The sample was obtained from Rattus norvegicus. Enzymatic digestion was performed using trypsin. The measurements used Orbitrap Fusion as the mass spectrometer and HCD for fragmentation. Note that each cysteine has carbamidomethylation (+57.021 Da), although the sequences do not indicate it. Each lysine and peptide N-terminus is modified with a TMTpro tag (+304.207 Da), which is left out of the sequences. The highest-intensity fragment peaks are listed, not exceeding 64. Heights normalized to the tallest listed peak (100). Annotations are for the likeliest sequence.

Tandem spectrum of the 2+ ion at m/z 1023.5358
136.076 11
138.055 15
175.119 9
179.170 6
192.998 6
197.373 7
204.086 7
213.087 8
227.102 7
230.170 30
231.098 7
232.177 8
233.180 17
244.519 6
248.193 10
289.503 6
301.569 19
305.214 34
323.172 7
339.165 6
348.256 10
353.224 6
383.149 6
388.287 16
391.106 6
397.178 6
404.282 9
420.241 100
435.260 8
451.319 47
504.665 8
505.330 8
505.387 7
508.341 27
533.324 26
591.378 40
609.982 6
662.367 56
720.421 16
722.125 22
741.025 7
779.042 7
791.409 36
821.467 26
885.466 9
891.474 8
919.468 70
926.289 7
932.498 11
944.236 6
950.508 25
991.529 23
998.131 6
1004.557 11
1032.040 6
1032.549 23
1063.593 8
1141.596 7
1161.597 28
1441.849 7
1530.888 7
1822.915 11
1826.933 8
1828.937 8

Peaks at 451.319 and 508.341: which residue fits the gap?
Peak-to-peak difference 57.022; matches glycine (G), residue mass 57.021.

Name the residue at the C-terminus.
Lysine [K].

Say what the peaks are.
y1 +K = 451.319, y2 +G = 508.341, y5 +TEM[+15.9949] = 885.466, b1 +D = 420.241, b2 +L = 533.324, b3 +E = 662.367, b4 +E = 791.409, b5 +Q = 919.468, b6 +I = 1032.549, b7 +E = 1161.597, y3-CH4SO = 591.378, y4-CH4SO = 720.421, y5-CH4SO = 821.467, y6-CH4SO = 950.508, y7-CH4SO = 1063.593, a2 = 505.330, a5 = 891.474, a6 = 1004.557, prec-CH4SO 2+ = 991.529, ET-H2O internal = 213.087, ET internal = 231.098, whole tag = 305.214

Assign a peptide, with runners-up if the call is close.
1. DLEEQIETEM[+15.9949]GK | 99%

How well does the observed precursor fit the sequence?
The computed m/z is 1023.5315; the error is therefore +4.2 ppm.

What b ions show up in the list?
b1, b2, b3, b4, b5, b6 and b7.